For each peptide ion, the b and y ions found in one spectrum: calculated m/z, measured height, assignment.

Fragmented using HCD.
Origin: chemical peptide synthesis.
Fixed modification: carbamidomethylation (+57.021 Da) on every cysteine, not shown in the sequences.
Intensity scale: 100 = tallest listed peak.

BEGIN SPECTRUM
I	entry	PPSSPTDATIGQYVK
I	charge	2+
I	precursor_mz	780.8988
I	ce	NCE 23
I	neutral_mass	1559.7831
| Peak m/z | rel_int [%] | assignment |
| ---: | ---: | ---: |
| 147.113 | 33 | y1+ |
| 246.181 | 29 | y2+ |
| 282.145 | 6 | b3+ |
| 369.177 | 42 | b4+ |
| 409.245 | 12 | y3+ |
| 594.325 | 32 | y5+ |
| 596.814 | 11 | y11++ |
| 682.304 | 62 | b7+ |
| 707.409 | 6 | y6+ |
| 732.372 | 100 | y14++ |
| 753.341 | 11 | b8+ |
| 879.493 | 66 | y8+ |
| 967.473 | 18 | b10+ |
| 1152.553 | 33 | b12+ |
| 1192.621 | 40 | y11+ |
| 1279.653 | 7 | y12+ |
| 1315.616 | 9 | b13+ |
| 1366.685 | 12 | y13+ |
| 1414.685 | 28 | b14+ |
END SPECTRUM

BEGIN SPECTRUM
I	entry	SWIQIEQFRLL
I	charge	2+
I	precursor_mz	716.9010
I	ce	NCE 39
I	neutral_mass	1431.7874
| Peak m/z | rel_int [%] | assignment |
| ---: | ---: | ---: |
| 132.102 | 1 | y1+ |
| 245.186 | 2 | y2+ |
| 274.119 | 100 | b2+ |
| 387.203 | 8 | b3+ |
| 401.287 | 8 | y3+ |
| 515.261 | 2 | b4+ |
| 548.355 | 10 | y4+ |
| 628.345 | 1 | b5+ |
| 676.414 | 16 | y5+ |
| 757.388 | 1 | b6+ |
| 805.457 | 29 | y6+ |
| 918.541 | 30 | y7+ |
| 1046.599 | 30 | y8+ |
| 1159.683 | 17 | y9+ |
| 1188.616 | 1 | b9+ |
END SPECTRUM

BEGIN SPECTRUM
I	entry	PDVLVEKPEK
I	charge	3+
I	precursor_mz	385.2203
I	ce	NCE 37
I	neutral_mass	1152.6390
| Peak m/z | rel_int [%] | assignment |
| ---: | ---: | ---: |
| 147.113 | 35 | y1+ |
| 187.108 | 81 | y3++ |
| 213.087 | 85 | b2+ |
| 251.155 | 7 | y4++ |
| 276.155 | 19 | y2+ |
| 312.155 | 84 | b3+ |
| 373.208 | 100 | y3+ |
| 425.239 | 17 | b4+ |
| 501.303 | 16 | y4+ |
| 630.346 | 13 | y5+ |
| 729.414 | 12 | y6+ |
END SPECTRUM

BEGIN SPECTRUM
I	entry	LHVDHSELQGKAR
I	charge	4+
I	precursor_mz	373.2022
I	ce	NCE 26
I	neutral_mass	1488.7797
| Peak m/z | rel_int [%] | assignment |
| ---: | ---: | ---: |
| 175.119 | 10 | y1+ |
| 216.140 | 4 | y4++ |
| 246.156 | 26 | y2+ |
| 251.150 | 37 | b2+ |
| 301.656 | 14 | b5++ |
| 336.711 | 14 | y6++ |
| 342.521 | 20 | y9+++ |
| 372.853 | 10 | b10+++ |
| 374.251 | 5 | y3+ |
| 380.863 | 11 | y10+++ |
| 401.233 | 10 | y7++ |
| 409.693 | 15 | b7++ |
| 413.886 | 75 | y11+++ |
| 431.272 | 37 | y4+ |
| 444.749 | 50 | y8++ |
| 459.573 | 100 | y12+++ |
| 465.246 | 18 | b4+ |
| 466.235 | 17 | b8++ |
| 513.278 | 8 | y9++ |
| 559.331 | 15 | y5+ |
| 570.791 | 10 | y10++ |
| 620.326 | 6 | y11++ |
| 672.415 | 9 | y6+ |
| 818.379 | 4 | b7+ |
END SPECTRUM

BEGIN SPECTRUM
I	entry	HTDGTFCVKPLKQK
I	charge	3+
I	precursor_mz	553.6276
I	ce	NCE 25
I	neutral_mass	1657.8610
| Peak m/z | rel_int [%] | assignment |
| ---: | ---: | ---: |
| 147.113 | 67 | y1+ |
| 239.114 | 58 | b2+ |
| 275.171 | 20 | y2+ |
| 307.205 | 11 | y5++ |
| 371.253 | 13 | y6++ |
| 459.692 | 18 | b8++ |
| 512.210 | 17 | b5+ |
| 574.336 | 11 | y9++ |
| 613.403 | 90 | y5+ |
| 628.808 | 12 | b11++ |
| 653.371 | 33 | y11++ |
| 659.278 | 14 | b6+ |
| 692.856 | 51 | b12++ |
| 710.884 | 100 | y12++ |
| 741.498 | 22 | y6+ |
| 756.885 | 26 | b13++ |
| 761.408 | 99 | y13++ |
| 819.309 | 22 | b7+ |
| 918.377 | 72 | b8+ |
END SPECTRUM

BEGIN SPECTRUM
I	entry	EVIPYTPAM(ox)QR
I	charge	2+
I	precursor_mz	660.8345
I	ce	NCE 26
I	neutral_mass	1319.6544
| Peak m/z | rel_int [%] | assignment |
| ---: | ---: | ---: |
| 175.119 | 16 | y1+ |
| 229.118 | 67 | b2+ |
| 342.202 | 14 | b3+ |
| 490.237 | 85 | y8++ |
| 546.779 | 16 | y9++ |
| 618.303 | 33 | y5+ |
| 719.350 | 19 | y6+ |
| 882.414 | 12 | y7+ |
| 979.467 | 100 | y8+ |
END SPECTRUM

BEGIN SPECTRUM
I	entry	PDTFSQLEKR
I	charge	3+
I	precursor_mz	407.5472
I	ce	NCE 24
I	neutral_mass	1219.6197
| Peak m/z | rel_int [%] | assignment |
| ---: | ---: | ---: |
| 152.111 | 3 | y2++ |
| 175.119 | 9 | y1+ |
| 213.087 | 19 | b2+ |
| 216.632 | 1 | y3++ |
| 273.174 | 7 | y4++ |
| 303.214 | 21 | y2+ |
| 314.135 | 8 | b3+ |
| 337.203 | 3 | y5++ |
| 380.719 | 14 | y6++ |
| 432.257 | 31 | y3+ |
| 454.253 | 25 | y7++ |
| 461.203 | 6 | b4+ |
| 504.777 | 53 | y8++ |
| 523.761 | 1 | b9++ |
| 545.341 | 34 | y4+ |
| 548.235 | 4 | b5+ |
| 562.291 | 100 | y9++ |
| 673.399 | 13 | y5+ |
| 676.294 | 6 | b6+ |
| 760.431 | 24 | y6+ |
| 789.378 | 1 | b7+ |
| 907.500 | 7 | y7+ |
| 918.420 | 1 | b8+ |
END SPECTRUM

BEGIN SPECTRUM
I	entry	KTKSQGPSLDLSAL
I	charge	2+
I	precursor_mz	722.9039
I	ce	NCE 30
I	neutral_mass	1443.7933
| Peak m/z | rel_int [%] | assignment |
| ---: | ---: | ---: |
| 132.102 | 30 | y1+ |
| 203.139 | 56 | y2+ |
| 230.150 | 20 | b2+ |
| 290.171 | 26 | y3+ |
| 358.245 | 16 | b3+ |
| 403.255 | 10 | y4+ |
| 407.725 | 4 | b8++ |
| 445.277 | 6 | b4+ |
| 464.267 | 10 | b9++ |
| 518.282 | 3 | y5+ |
| 521.780 | 100 | b10++ |
| 573.336 | 23 | b5+ |
| 578.322 | 48 | b11++ |
| 608.333 | 5 | y12++ |
| 621.838 | 65 | b12++ |
| 630.357 | 20 | b6+ |
| 631.366 | 6 | y6+ |
| 657.357 | 78 | b13++ |
| 718.398 | 1 | y7+ |
| 727.410 | 4 | b7+ |
| 814.442 | 11 | b8+ |
| 815.451 | 9 | y8+ |
| 872.472 | 8 | y9+ |
| 927.526 | 27 | b9+ |
| 1000.531 | 2 | y10+ |
| 1042.553 | 48 | b10+ |
| 1087.563 | 3 | y11+ |
| 1155.637 | 34 | b11+ |
| 1215.658 | 4 | y12+ |
| 1242.669 | 14 | b12+ |
| 1313.706 | 6 | b13+ |
| 1316.706 | 5 | y13+ |
END SPECTRUM

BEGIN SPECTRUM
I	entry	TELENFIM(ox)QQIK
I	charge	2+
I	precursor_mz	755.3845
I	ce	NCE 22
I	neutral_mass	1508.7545
| Peak m/z | rel_int [%] | assignment |
| ---: | ---: | ---: |
| 147.113 | 43 | y1+ |
| 231.098 | 87 | b2+ |
| 260.197 | 22 | y2+ |
| 344.182 | 45 | b3+ |
| 388.255 | 17 | y3+ |
| 388.720 | 1 | y6++ |
| 462.255 | 1 | y7++ |
| 473.224 | 43 | b4+ |
| 516.314 | 31 | y4+ |
| 519.276 | 8 | y8++ |
| 583.797 | 8 | y9++ |
| 587.267 | 16 | b5+ |
| 640.339 | 100 | y10++ |
| 663.349 | 76 | y5+ |
| 704.861 | 4 | y11++ |
| 734.336 | 29 | b6+ |
| 776.433 | 82 | y6+ |
| 847.420 | 13 | b7+ |
| 923.502 | 36 | y7+ |
| 994.455 | 7 | b8+ |
| 1037.545 | 62 | y8+ |
| 1122.514 | 5 | b9+ |
| 1166.587 | 38 | y9+ |
| 1250.572 | 7 | b10+ |
| 1279.672 | 22 | y10+ |
| 1363.656 | 14 | b11+ |
END SPECTRUM

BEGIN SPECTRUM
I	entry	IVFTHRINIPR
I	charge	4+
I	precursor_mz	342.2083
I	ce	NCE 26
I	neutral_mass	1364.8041
| Peak m/z | rel_int [%] | assignment |
| ---: | ---: | ---: |
| 175.119 | 4 | y1+ |
| 213.160 | 2 | b2+ |
| 272.172 | 8 | y2+ |
| 302.519 | 4 | y7+++ |
| 336.202 | 8 | y8+++ |
| 384.746 | 6 | y6++ |
| 385.224 | 19 | y9+++ |
| 418.247 | 21 | y10+++ |
| 453.275 | 29 | y7++ |
| 491.285 | 2 | b8++ |
| 499.299 | 2 | y4+ |
| 503.799 | 100 | y8++ |
| 577.333 | 57 | y9++ |
| 612.383 | 2 | y5+ |
END SPECTRUM

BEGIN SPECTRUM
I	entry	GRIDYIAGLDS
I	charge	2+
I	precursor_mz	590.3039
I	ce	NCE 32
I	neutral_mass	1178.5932
| Peak m/z | rel_int [%] | assignment |
| ---: | ---: | ---: |
| 106.050 | 10 | y1+ |
| 214.130 | 2 | b2+ |
| 221.077 | 39 | y2+ |
| 334.161 | 2 | y3+ |
| 359.698 | 1 | b6++ |
| 391.182 | 2 | y4+ |
| 395.216 | 2 | b7++ |
| 423.727 | 2 | b8++ |
| 442.241 | 19 | b4+ |
| 462.219 | 3 | y5+ |
| 575.304 | 1 | y6+ |
| 605.304 | 32 | b5+ |
| 718.388 | 44 | b6+ |
| 789.425 | 41 | b7+ |
| 846.447 | 100 | b8+ |
| 959.531 | 31 | b9+ |
| 1074.558 | 8 | b10+ |
END SPECTRUM

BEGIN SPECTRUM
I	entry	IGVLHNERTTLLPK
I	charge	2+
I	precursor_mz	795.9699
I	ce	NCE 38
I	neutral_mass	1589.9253
| Peak m/z | rel_int [%] | assignment |
| ---: | ---: | ---: |
| 147.113 | 33 | y1+ |
| 171.113 | 11 | b2+ |
| 244.166 | 100 | y2+ |
| 270.181 | 17 | b3+ |
| 357.250 | 7 | y3+ |
| 460.259 | 4 | b8++ |
| 520.324 | 5 | b5+ |
| 561.307 | 23 | b10++ |
| 617.849 | 14 | b11++ |
| 763.410 | 5 | b7+ |
| 1071.616 | 11 | y9+ |
| 1121.606 | 10 | b10+ |
| 1208.675 | 13 | y10+ |
| 1234.690 | 23 | b11+ |
| 1347.774 | 24 | b12+ |
END SPECTRUM